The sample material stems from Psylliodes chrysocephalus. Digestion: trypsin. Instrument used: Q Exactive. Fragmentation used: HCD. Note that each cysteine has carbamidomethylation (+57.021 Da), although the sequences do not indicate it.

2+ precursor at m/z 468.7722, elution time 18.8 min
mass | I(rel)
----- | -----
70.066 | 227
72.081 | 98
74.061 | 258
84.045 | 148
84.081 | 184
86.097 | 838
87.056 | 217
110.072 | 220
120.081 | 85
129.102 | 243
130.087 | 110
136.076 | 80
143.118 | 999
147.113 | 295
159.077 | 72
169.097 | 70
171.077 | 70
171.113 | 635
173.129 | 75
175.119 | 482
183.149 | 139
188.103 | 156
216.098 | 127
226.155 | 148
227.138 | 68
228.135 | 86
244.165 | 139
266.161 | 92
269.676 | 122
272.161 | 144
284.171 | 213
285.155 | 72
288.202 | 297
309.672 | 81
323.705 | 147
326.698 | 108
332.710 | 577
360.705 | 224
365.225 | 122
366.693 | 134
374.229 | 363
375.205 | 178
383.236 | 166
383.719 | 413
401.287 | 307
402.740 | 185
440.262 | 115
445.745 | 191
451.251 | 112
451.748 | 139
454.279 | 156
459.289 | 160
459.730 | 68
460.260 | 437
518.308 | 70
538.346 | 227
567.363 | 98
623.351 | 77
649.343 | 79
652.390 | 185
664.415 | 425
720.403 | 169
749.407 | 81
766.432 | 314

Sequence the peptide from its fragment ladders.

Taking the precursor at m/z 468.7722 with its charge of 2+, we get a neutral mass of 935.530 Da.

From a start of water plus a proton (19.018), the y ions read from the C-terminal end:
y1 175.119: +156.101 = R
y2 288.202: +113.083 = L/I
y3 401.287: +113.085 = L/I
y4 538.346: +137.059 = H
y5 652.390: +114.044 = N
y6 766.432: +114.042 = N
Final y -> MH+: 170.11 = tentatively A + V, or G + L/I, order unknown

b series read N-terminus first; origin at a proton (1.007):
b2 171.113: +170.106 = tentatively A + V, or G + L/I, order unknown
b3 285.155: +114.042 = N
b ion 649.343: +364.188 = an unassigned stretch
From the last b ion up to MH+ less water: 269.18 = tentatively L/I + R, order unknown

Together the steps give <gap 170.106>NNHLLR, with each open stretch written as its mass. Any L could be I.

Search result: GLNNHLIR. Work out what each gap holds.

Gap 170.106 -> GL (170.106)
Whole peptide: calculated 935.530 Da, measured 935.530.

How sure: near certain, 99%
Interpreted peaks:
ion	m/z
y1	175.12
y2	288.20
y3	401.29
y4	538.35
y4++	269.68
y5	652.39
y5++	326.70
y6	766.43
y6++	383.72
y7++	440.26
b2	171.11
b3	285.16
b6	649.34
y6-NH3	749.41
y6-NH3++	375.21
a2	143.12
precursor-NH3++	460.26
int. LN	228.14
L/I immonium	86.10
N immonium	87.06
H immonium	110.07